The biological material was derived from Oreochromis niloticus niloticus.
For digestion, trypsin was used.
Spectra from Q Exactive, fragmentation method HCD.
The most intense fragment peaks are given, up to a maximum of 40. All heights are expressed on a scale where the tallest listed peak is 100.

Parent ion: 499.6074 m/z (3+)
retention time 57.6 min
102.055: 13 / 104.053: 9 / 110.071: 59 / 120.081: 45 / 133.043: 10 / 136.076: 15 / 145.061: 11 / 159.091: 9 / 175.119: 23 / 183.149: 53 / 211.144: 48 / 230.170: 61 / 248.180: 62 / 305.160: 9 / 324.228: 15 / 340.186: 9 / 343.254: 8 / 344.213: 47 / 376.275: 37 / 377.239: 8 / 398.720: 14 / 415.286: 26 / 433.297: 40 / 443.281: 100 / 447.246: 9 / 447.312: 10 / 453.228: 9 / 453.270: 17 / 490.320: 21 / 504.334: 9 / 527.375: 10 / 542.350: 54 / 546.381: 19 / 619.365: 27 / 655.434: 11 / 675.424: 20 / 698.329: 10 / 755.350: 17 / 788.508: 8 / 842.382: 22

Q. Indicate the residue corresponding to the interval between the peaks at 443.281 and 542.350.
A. Difference 99.069, in line with valine (V) (residue mass 99.068).

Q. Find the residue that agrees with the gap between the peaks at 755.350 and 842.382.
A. That is a gap of 87.032, so it matches serine (S) (residue mass 87.032).

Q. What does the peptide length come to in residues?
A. The peptide is 12 residues long.

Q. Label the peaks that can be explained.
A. 104.053 -> immonium M, 120.081 -> immonium F, 175.119 -> y1, 230.170 -> intact tag, 305.160 -> y2-17, 344.213 -> b1, 415.286 -> a2, 443.281 -> b2, 453.228 -> y3, 542.350 -> b3, 655.434 -> b4, 698.329 -> y6, 755.350 -> y7, 842.382 -> y8

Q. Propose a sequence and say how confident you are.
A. (+229.16)-NVVLSGGSTMFR
How sure: confident

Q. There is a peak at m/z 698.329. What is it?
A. The peak at m/z 698.329 is assigned to y6, which represents the last 6 residues (GSTMFR), charge 1+.

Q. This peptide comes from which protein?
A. Actin related protein 3 (ACTR3, A0A669C0T6), residues 354 to 365 (not unique: other genes encoding it, 1).